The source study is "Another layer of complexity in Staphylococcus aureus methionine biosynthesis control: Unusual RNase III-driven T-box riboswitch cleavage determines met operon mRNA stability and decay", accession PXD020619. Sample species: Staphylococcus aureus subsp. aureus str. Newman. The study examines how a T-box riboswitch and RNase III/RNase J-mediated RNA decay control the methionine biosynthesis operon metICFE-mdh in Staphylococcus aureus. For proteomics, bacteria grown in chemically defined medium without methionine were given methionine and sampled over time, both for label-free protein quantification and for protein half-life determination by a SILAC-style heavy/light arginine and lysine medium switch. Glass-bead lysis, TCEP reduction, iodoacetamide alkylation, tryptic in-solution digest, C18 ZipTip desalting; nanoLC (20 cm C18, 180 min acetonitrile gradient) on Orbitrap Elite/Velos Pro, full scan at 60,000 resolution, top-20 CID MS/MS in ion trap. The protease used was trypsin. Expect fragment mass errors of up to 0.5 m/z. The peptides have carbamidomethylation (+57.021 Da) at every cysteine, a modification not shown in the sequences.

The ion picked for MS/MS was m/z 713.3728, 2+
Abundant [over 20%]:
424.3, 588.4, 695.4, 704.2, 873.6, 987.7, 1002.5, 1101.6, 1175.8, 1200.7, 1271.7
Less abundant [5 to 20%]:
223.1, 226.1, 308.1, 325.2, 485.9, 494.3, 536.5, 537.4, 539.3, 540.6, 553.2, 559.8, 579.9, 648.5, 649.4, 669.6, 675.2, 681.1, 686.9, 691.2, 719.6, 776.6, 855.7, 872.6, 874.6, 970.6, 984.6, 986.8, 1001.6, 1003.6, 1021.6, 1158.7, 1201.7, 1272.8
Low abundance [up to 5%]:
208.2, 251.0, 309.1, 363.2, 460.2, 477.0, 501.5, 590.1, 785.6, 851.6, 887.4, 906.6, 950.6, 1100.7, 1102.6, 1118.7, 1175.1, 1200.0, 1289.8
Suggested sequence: SYGMNPTK[+8.0142]DVVAK[+8.0142]
Posterior probability: 0.99
Modifications: a heavy SILAC label on K8 and a heavy SILAC label on K13; Chemical formula: C49[13C]12H100N12[15N]4O20S; Calculated mass: 1424.7304 Da; Mass error: +0.4 ppm; Bond coverage: 10 of 12; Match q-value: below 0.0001; Species: Staphylococcus aureus; Observed mass: 1424.731 Da
Annotated peaks:
226.1: y2
325.2: y3
424.3: y4
539.3: y5
776.6: y7
873.6: y8
987.7: y9
494.3: y9++
1118.7: y10
559.8: y10++
1175.8: y11
588.4: y11++
251.0: b2
308.1: b3
553.2: b5
887.4: b8
1002.5: b9
1101.6: b10
1200.7: b11
1271.7: b12
208.2: y2-H2O
855.7: y8-H2O
970.6: y9-NH3
1100.7: y10-H2O
1158.7: y11-NH3
984.6: b9-H2O
223.1: a2
704.2: prec-H2O++
874.6: y8 13C
1003.6: b9 13C
1102.6: b10 13C
1201.7: b11 13C
1272.8: b12 13C